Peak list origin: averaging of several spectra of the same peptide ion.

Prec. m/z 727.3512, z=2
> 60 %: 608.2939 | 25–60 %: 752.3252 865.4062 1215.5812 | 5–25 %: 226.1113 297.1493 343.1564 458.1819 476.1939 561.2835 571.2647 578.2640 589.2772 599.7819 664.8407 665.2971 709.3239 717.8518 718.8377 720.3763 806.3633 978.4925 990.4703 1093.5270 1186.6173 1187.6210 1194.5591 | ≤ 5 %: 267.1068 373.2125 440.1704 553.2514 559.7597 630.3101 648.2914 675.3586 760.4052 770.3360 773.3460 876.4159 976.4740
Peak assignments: y6 = 578.2640, y7 +S = 665.2971, y8 +S = 752.3252, y9 +I = 865.4062, y10 +I = 978.4925, y11 +D = 1093.5270, y12 +T = 1194.5591, b5 = 476.1939, b6 +I = 589.2772, b9 +ISS = 876.4159, b4-H2O = 343.1564, b5-H2O = 458.1819, b6-H2O = 571.2647, a6 = 561.2835, p-NH3++ = 718.8377
Proposed peptide: ASTTDIISSGMGGTR - near certain, 99%
PTMs: none; Molecular formula: C57H100N18O24S; Explained intensity: 43%

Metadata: In terms of species, the sample is from Zea mays. Fragmentation was done with CID.